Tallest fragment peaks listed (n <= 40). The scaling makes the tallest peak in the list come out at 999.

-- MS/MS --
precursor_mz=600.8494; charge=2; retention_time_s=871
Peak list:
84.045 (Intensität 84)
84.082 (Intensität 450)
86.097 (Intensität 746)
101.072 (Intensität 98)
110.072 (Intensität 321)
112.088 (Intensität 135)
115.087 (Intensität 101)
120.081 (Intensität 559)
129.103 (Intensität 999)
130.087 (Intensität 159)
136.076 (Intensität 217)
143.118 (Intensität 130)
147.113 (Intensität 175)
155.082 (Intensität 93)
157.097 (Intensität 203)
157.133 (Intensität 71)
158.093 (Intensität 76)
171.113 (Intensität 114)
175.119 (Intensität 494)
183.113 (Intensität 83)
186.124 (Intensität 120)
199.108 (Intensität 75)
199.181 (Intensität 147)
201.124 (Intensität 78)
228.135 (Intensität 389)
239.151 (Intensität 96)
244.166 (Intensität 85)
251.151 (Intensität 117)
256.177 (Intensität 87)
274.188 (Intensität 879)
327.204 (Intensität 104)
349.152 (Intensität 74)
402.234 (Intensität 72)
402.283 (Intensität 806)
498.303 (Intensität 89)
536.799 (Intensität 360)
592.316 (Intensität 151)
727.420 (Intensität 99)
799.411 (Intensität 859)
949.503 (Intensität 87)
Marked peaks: imm K-NH3 (84.08) | imm L/I (86.10) | imm R-NH3 (112.09) | y1-H2O (129.10) | y1-NH3 (130.09) | y1 (147.11) | a2 (199.18) | y3 (402.28) | b4 (498.30) | b6 (799.41)
Interpretation: LLRDWDVRK - 90%
Mods: none; Explained intensity: 45%; Bond coverage: 3 of 8; Protein's organism: Nitrospira moscoviensis; Measured neutral mass: 1199.684 Da; Residues the ladder does not order: L1-D4, W5-D6, V7-R8

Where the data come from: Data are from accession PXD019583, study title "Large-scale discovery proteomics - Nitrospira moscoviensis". Sample origin: Nitrospira moscoviensis. Sample conditions: strain: M-1; genome: NZ_CP011801.1; material: cells; medium: NOB mineral salts medium with nitrite; setting: membrane bioreactor, steady state; extract: membrane protein fraction (DDM solubilised). Digestion of the proteins employed trypsin. Instrument of acquisition: Q Exactive.